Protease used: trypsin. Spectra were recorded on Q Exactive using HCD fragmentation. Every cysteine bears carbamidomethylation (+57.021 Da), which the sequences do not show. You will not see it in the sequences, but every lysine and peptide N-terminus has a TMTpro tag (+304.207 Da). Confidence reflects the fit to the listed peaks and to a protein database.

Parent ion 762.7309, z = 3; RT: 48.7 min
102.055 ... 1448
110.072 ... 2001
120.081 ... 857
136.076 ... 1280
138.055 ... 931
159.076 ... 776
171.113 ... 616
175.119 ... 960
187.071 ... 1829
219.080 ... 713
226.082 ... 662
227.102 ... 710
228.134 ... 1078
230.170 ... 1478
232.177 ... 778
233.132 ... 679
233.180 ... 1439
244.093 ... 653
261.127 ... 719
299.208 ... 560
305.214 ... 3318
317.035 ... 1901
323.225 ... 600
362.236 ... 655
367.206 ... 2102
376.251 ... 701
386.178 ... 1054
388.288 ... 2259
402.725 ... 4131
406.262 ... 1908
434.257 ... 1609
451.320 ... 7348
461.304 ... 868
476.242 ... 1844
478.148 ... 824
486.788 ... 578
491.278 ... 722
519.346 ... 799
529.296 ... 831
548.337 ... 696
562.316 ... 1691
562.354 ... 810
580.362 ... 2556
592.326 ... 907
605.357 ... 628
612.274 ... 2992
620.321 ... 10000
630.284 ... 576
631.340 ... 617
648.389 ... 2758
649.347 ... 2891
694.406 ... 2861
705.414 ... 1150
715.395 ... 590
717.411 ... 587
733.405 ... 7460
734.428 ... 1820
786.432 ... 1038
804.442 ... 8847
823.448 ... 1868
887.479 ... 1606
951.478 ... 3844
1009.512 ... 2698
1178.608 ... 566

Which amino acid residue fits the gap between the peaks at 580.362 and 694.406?
The difference is 114.044, which corresponds to asparagine (N), residue mass 114.043.

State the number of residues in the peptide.
Peptide length = 16 residues.

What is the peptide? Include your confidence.
EGEIAM[+15.9949]LGGVGEENEK (very high, 99%)

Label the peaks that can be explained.
102.055	imm E
159.076	internal GE-CO
171.113	internal LG
187.071	internal GE
219.080	internal AM[+15.9949]
226.082	internal EN-H2O
228.134	internal LGG
233.132	internal M[+15.9949]L-CO
244.093	internal EN
261.127	internal M[+15.9949]L
305.214	tag ion
406.262	a1
434.257	b1
451.320	y1
491.278	b2
562.354	y2-H2O
580.362	y2
592.326	a3
620.321	b3
694.406	y3
705.414	a4
715.395	b4-H2O
733.405	b4
786.432	b5-H2O
804.442	b5
823.448	y4
887.479	b6-CH4SO
951.478	b6
1009.512	y6
1178.608	b9

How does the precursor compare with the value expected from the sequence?
Theory gives m/z 762.7308; the error is then +0.1 ppm.

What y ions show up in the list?
y1, y2, y3, y4 and y6.

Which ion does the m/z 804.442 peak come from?
m/z 804.442 is identified as b5, representing the first 5 residues (EGEIA), charge 1+.

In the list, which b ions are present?
b1, b2, b3, b4, b5, b6 and b9.